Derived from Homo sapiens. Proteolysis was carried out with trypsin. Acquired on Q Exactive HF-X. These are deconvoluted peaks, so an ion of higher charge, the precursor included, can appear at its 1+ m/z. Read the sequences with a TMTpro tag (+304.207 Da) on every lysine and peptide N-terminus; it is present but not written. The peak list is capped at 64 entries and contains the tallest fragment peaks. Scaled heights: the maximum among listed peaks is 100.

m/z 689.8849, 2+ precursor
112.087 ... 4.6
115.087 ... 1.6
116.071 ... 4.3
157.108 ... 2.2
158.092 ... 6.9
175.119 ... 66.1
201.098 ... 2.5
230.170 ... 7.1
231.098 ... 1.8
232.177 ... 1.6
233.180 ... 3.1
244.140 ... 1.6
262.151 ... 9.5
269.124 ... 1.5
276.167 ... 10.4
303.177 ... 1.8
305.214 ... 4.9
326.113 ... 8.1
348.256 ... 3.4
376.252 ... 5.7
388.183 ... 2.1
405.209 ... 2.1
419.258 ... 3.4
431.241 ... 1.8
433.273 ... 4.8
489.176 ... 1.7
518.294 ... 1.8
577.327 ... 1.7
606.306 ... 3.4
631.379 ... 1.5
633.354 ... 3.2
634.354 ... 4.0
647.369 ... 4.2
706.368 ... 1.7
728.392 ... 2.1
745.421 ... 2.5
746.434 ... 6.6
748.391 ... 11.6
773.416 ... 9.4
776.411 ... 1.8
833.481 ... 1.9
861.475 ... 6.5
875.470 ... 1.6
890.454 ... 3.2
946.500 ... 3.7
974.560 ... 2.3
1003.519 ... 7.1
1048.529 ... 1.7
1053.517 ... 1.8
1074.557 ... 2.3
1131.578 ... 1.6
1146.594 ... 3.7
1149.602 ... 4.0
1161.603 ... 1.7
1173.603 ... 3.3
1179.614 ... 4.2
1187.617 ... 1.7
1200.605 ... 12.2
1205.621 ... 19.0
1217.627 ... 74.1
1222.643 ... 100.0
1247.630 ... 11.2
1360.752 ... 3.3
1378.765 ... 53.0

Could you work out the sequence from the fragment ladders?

Precursor m/z 689.8849 at 2+ works out to 1377.755 Da neutral mass.

The y ions, taken from the C-terminus, build up from water plus a proton (19.018):
y1 175.119: +156.101 = R
y3 405.209: +230.090 = possibly E + T, or M + V
y4 518.294: +113.085 = L/I
y5 631.379: +113.085 = L/I
y6 745.421: +114.042 = N
y? 946.500: +201.079 = possibly N + S
y? 1003.519: +57.019 = G
Gap between the last y ion and the whole peptide (MH+): 375.24 = A with the terminal +304.21

With a proton (1.007) as the starting point, the b ladder from the N-terminus reads:
b1 376.252: +375.245 = A with the terminal +304.21
b2 433.273: +57.021 = G
b4 577.327: +144.054 = possibly G + S
b5 634.354: +57.027 = G
b6 748.391: +114.037 = N
b7 861.475: +113.084 = L/I
b8 974.560: +113.085 = L/I
Remaining mass between the last b ion and MH+ - H2O: 386.19 = a gap (residues unknown)

Result: AG[144.054 Da]GNLL[230.090 Da]R, incomplete where a mass is shown. Mass does not tell L from I, so L stands for either.

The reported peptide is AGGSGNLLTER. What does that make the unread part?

GS accounts for the 144.054 gap (calc. 144.053).
TE accounts for the 230.090 gap (calc. 230.090).
The peptide's calculated mass is 1377.754 Da.

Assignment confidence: very high
What each peak is:
y1: 175.119
y3: 405.209
y4: 518.294
y5: 631.379
y6: 745.421
y9: 946.500
y10: 1003.519
b1: 376.252
b2: 433.273
b4: 577.327
b5: 634.354
b6: 748.391
b7: 861.475
b8: 974.560
y1-H2O: 157.108
y1-NH3: 158.092
y3-NH3: 388.183
y6-NH3: 728.392
b10-NH3: 1187.617
a1: 348.256
a7: 833.481
precursor: 1378.765
Imm-R-NH3: 112.087
whole tag: 305.214